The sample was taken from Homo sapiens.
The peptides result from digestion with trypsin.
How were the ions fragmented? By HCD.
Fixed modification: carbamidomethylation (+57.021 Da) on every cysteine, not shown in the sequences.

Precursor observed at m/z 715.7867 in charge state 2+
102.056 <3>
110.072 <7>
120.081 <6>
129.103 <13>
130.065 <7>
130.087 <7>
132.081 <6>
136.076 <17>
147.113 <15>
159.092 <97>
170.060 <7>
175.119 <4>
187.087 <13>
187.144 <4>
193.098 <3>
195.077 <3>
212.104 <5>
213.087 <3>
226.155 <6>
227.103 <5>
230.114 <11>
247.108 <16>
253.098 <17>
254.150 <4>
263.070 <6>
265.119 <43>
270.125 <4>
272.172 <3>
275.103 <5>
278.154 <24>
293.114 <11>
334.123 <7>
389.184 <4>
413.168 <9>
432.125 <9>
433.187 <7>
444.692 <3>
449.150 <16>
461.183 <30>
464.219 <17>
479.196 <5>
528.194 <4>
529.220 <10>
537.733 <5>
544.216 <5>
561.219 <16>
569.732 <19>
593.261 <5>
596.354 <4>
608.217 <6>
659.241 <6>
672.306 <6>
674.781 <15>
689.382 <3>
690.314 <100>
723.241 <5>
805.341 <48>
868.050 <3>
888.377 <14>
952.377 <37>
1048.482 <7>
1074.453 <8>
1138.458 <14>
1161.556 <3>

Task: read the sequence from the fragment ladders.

The neutral mass of the precursor (m/z 715.7867, 2+) is 1429.559 Da.

y ladder from the C-terminus, baseline water + proton = 19.018:
y1 147.113: +128.095 = K
y2 278.154: +131.041 = M
y(n) 464.219: +186.065 = perhaps W, or A + D, or E + G (order unknown)
y(n) 593.261: +129.042 = E
y(n) 690.314: +97.053 = P
y(n) 805.341: +115.027 = D
y(n) 952.377: +147.036 = M(+15.99)
y(n) 1138.458: +186.081 = W
What is left from the last y ion to MH+: 292.11 = perhaps E + Y (order unknown)

The b-ion series, read from the N-terminus, with a start of 1.007 (one proton):
b2 293.114: +292.107 = perhaps E + Y (order unknown)
b3 479.196: +186.082 = W

So far the sequence reads <gap 292.107>WM(+15.99)DPE<gap 186.065>MK, with masses in place of the unread parts.

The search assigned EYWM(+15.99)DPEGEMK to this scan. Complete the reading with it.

The gap of 292.107 is EY, calculated 292.106.
The gap of 186.065 is GE, calculated 186.064.
Whole peptide: calculated 1429.553 Da, measured 1429.559.

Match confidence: very high
Peak annotations:
m/z 102.056: a(1)
m/z 129.103: y(1)-H2O
m/z 130.087: y(1)-NH3
m/z 136.076: imm Y
m/z 147.113: y(1)
m/z 159.092: imm W
m/z 213.087: int. DP
m/z 227.103: int. PE
m/z 263.070: int. M(+15.99)D
m/z 265.119: a(2)
m/z 275.103: b(2)-H2O
m/z 278.154: y(2)
m/z 293.114: b(2)
m/z 334.123: int. WM(+15.99)
m/z 389.184: y(3)-H2O
m/z 413.168: int. PEGE
m/z 449.150: int. WM(+15.99)D
m/z 461.183: b(3)-H2O
m/z 464.219: y(4)
m/z 479.196: b(3)
m/z 537.733: y(9)-CH4SO 2+
m/z 561.219: y(9)-NH3 2+
m/z 569.732: y(9) 2+
m/z 593.261: y(5)
m/z 608.217: b(4)-H2O
m/z 672.306: y(6)-H2O
m/z 690.314: y(6)
m/z 723.241: b(5)-H2O
m/z 805.341: y(7)
m/z 888.377: y(8)-CH4SO
m/z 952.377: y(8)
m/z 1074.453: y(9)-CH4SO
m/z 1138.458: y(9)